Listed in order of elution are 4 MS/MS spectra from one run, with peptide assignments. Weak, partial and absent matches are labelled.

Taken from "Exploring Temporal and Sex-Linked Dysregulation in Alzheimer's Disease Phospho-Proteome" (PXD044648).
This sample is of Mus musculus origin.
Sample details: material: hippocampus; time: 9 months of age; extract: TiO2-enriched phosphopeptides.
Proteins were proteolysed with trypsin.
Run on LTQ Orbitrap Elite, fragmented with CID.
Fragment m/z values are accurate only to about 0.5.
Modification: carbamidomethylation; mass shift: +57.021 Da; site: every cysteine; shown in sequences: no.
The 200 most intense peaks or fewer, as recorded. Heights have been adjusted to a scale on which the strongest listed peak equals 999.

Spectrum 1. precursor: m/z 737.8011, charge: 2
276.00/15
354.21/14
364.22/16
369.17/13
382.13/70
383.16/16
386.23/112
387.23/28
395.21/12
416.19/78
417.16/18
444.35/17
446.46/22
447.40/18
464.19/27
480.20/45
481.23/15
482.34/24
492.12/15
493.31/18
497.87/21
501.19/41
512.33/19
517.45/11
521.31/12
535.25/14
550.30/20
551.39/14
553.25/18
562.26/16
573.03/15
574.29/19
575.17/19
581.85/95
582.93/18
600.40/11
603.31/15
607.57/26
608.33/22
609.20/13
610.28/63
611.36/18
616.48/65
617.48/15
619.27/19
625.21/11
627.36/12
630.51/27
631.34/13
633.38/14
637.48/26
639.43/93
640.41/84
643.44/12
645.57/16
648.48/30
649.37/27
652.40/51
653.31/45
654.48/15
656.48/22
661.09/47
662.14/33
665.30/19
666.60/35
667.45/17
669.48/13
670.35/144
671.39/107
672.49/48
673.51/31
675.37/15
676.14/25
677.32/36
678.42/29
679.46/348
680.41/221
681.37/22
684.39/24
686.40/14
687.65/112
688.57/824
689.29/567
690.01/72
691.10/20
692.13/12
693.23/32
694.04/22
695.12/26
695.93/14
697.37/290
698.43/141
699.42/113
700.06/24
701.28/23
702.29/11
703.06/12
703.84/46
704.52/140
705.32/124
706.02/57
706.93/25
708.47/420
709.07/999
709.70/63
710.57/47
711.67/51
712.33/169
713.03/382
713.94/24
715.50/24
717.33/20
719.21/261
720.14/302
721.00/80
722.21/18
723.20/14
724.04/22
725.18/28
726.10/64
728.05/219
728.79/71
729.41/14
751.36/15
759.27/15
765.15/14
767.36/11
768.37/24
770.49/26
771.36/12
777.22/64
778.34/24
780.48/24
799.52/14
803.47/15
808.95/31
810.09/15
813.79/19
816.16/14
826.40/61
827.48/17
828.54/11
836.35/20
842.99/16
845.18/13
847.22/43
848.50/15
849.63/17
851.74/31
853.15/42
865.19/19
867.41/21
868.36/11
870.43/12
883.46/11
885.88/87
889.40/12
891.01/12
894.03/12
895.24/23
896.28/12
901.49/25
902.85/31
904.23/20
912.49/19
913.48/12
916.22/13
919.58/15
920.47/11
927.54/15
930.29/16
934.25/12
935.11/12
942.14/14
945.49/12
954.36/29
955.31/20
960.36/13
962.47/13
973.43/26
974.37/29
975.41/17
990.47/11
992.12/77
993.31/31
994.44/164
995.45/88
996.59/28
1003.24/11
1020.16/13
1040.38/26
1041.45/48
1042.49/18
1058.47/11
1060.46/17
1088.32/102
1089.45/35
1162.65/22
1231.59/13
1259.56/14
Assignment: TNSMSSSGLGS[Phospho]PNR
Conf.: 55%
Lower-ranked matches: none close
Explained peaks:
mz,ion
688.57,precursor-H3PO4^2+
687.65,y13^2+
386.23,y3
1088.32,b12-H3PO4
416.19,b4-H2O
610.28,y5
1041.45,y10
677.32,b7-H2O
954.36,y9
387.23,y3 M+1
695.12,b7
780.48,y7
867.41,y8
955.31,y9 M+1
1042.49,y10 M+1
611.36,y5 M+1
695.93,b7 M+1
868.36,y8 M+1

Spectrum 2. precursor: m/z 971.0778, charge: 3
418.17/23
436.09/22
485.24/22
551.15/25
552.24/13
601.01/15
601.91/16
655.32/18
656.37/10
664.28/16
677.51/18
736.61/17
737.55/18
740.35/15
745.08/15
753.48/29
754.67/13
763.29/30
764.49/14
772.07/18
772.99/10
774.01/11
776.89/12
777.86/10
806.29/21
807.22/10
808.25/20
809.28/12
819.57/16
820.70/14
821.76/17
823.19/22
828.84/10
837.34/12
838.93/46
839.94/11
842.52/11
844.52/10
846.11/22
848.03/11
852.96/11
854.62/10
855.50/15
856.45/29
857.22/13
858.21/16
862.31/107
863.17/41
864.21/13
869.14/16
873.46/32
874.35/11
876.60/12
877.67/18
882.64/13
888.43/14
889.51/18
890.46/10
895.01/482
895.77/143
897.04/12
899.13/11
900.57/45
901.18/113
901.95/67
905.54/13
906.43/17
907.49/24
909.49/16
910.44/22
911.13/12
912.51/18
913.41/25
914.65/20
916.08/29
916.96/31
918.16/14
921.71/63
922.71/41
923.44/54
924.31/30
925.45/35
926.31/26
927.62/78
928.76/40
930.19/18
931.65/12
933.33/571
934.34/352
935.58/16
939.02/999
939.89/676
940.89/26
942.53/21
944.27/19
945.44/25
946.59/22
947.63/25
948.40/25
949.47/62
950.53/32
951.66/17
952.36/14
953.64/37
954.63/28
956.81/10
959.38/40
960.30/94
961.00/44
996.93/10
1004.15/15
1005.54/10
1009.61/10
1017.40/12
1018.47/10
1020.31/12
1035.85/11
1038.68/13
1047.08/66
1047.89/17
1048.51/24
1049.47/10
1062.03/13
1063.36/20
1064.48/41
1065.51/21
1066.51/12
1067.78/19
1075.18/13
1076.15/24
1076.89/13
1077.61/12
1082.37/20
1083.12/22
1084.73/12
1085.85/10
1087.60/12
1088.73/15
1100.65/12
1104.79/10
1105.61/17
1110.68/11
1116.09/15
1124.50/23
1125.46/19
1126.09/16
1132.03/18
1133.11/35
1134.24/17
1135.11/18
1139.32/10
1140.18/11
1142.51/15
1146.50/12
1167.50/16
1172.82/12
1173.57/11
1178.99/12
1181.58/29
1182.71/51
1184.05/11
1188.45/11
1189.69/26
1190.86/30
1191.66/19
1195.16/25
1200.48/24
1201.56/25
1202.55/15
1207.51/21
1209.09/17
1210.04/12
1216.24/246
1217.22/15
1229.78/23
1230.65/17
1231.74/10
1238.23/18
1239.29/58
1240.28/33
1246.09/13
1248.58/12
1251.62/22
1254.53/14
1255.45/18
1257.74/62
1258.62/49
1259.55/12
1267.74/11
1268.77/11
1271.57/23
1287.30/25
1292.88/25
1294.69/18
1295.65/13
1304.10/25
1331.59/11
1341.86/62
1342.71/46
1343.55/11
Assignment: NHRES[Phospho]NSNQCVYAAHNSVVIDECK
Conf.: 50%
Lower-ranked matches: NHRESNS[Phospho]NQCVYAAHNSVVIDECK (25%); NHRESNSNQCVY[Phospho]AAHNSVVIDECK (20%)
Explained peaks for the leading candidate:
mz,ion
933.33,y23^3+ or b16-H3PO4^2+
862.31,y7
949.47,y8
863.17,y7 M+1
950.53,y8 M+1
763.29,y6
1189.69,b21-H3PO4^2+
551.15,y4
1200.48,y10
1271.57,y11
764.49,y6 M+1

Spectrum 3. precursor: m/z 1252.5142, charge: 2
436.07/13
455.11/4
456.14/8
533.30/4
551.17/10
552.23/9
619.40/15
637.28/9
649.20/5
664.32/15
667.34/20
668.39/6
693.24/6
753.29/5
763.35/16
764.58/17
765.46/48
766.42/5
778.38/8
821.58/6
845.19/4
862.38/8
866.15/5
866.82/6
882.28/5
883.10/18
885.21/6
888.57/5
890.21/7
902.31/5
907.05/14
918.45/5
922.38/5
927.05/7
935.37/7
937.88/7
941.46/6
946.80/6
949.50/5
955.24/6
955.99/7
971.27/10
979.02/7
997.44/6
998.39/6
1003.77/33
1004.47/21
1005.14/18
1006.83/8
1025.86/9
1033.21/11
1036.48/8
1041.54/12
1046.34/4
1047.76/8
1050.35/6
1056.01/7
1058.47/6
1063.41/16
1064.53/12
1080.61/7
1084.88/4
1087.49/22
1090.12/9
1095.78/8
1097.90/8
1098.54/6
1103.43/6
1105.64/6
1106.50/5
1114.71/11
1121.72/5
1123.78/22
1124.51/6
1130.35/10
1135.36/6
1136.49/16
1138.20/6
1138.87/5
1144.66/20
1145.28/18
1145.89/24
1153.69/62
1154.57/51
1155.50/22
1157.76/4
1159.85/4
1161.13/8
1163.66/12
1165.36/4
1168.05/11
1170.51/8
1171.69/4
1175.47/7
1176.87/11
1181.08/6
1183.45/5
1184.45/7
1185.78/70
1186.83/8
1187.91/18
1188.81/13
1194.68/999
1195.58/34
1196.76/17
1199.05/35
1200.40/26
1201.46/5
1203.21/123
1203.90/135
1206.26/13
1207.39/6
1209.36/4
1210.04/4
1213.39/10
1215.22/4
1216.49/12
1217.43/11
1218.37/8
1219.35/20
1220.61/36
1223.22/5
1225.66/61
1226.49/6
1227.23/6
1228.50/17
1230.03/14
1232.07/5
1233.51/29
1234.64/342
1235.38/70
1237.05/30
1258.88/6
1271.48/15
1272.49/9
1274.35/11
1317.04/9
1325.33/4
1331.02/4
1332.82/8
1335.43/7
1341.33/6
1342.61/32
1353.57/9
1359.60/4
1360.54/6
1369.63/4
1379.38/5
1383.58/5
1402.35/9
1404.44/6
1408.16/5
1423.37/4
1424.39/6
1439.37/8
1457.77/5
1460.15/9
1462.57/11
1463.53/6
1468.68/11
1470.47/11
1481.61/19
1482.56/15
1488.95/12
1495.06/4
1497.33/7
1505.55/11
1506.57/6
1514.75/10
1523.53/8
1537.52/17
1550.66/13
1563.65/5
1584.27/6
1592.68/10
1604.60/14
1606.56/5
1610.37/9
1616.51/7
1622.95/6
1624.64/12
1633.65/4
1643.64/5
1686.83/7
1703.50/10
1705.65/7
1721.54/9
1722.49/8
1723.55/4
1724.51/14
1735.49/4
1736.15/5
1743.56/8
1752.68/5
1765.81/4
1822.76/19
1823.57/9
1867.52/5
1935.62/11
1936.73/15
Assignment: ESNS[Phospho]NQCVYAAHNSVVIDECK
Conf.: 75%
Lower-ranked matches: ES[Phospho]NSNQCVYAAHNSVVIDECK (10%)
Explained peaks for the leading candidate:
mz,ion
1203.90,precursor-H3PO4^2+
1003.77,y17^2+
1342.61,y12
1233.51,b10
1200.40,y10
1087.49,y18^2+
1201.46,y10 M+1

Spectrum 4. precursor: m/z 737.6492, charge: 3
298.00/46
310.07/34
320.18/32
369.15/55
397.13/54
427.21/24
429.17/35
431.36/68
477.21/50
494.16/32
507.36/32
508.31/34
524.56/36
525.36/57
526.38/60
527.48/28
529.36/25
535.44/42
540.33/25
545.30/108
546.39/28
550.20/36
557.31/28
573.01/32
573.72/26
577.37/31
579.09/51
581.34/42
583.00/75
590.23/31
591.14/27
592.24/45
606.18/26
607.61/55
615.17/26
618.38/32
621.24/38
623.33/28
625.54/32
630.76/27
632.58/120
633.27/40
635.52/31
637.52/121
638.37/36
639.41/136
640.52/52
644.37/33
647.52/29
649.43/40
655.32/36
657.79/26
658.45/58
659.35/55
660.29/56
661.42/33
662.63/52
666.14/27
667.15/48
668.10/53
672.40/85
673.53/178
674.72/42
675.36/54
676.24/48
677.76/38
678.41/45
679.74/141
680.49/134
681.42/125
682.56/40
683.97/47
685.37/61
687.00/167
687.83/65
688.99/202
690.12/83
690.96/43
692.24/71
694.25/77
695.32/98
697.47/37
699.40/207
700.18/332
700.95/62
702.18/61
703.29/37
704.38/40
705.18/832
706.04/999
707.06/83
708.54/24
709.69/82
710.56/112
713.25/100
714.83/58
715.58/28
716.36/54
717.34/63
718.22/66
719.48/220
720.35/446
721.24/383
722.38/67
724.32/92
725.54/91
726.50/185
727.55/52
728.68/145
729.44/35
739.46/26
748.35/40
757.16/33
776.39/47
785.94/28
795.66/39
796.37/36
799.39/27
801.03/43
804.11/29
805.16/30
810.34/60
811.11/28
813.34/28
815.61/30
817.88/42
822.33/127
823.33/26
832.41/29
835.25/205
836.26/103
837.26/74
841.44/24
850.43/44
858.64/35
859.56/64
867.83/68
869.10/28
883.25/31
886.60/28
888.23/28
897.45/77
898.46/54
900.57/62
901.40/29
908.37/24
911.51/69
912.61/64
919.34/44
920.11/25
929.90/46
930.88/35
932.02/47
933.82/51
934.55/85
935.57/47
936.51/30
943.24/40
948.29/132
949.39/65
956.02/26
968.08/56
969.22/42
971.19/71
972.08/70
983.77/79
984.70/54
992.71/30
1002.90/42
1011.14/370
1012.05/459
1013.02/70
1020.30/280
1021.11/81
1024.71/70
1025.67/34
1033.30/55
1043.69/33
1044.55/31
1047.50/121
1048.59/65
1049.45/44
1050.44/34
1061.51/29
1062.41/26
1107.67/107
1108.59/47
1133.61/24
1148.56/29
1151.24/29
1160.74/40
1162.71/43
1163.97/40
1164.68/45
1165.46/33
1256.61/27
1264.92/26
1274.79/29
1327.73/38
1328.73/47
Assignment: TAFDDAIAELDTLNEDSY[Phospho]K
Conf.: 80%
Lower-ranked matches: TAFDDAIAELDTLNEDS[Phospho]YK (20%)
From protein: 14-3-3 protein gamma (Ywhag, P61982); Species: Mus musculus
Explained peaks for the leading candidate:
mz,ion
1011.14,y17-H2O^2+
1020.30,y17^2+
835.25,y6
688.99,b13^2+
679.74,b13-H2O^2+
639.41,y10^2+
948.29,y7
822.33,y14-H2O^2+
1047.50,b10
632.58,b12^2+
836.26,y6 M+1
934.55,b9
1048.59,b10 M+1
949.39,y7 M+1
477.21,y3
935.57,b9 M+1
592.24,y4
621.24,b6
550.20,b5
320.18,b3